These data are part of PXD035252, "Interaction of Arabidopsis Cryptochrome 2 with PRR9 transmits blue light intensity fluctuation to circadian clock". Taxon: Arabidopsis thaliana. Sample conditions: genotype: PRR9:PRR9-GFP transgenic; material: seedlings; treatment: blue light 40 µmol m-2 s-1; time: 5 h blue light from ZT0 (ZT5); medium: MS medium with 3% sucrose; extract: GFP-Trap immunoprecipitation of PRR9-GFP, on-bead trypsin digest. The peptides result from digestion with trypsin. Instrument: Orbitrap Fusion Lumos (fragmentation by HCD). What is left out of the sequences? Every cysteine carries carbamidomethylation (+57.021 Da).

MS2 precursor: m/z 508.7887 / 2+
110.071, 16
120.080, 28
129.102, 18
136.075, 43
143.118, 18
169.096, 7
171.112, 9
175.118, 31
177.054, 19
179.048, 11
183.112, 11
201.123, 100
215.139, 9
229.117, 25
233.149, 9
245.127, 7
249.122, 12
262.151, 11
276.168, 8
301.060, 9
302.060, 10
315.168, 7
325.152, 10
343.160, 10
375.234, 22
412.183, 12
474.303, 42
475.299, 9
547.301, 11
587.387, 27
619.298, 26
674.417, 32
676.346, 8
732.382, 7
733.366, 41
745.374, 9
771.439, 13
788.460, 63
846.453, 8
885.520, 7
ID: DLNSLVLSR
Reliability: 0.99
Other possibilities: none
Formula: C43H77N13O15
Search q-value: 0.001
Precursor neutral mass: 1015.563 Da
Stretches of unproven order: D1-L2
Matched peaks:
110.071, 16 ?
120.080, 28 ?
129.102, 18 ?
136.075, 43 ?
143.118, 18 ?
169.096, 7 ?
171.112, 9 ?
175.118, 31 y1
177.054, 19 ?
179.048, 11 ?
183.112, 11 ?
201.123, 100 a2
215.139, 9 ?
229.117, 25 b2
233.149, 9 ?
245.127, 7 ?
249.122, 12 ?
262.151, 11 y2
276.168, 8 ?
301.060, 9 ?
302.060, 10 ?
315.168, 7 a3
325.152, 10 b3-H2O
343.160, 10 b3
375.234, 22 y3
412.183, 12 b4-H2O
474.303, 42 y4
475.299, 9 ?
547.301, 11 ?
587.387, 27 y5
619.298, 26 ?
674.417, 32 y6
676.346, 8 ?
732.382, 7 ?
733.366, 41 ?
745.374, 9 ?
771.439, 13 y7-NH3
788.460, 63 y7
846.453, 8 ?
885.520, 7 ?
Likely co-fragmented peptide: GLIGEVICR (2+), giving b2 171.112, y4 547.301, y5 676.346, y6 733.366, y7 846.453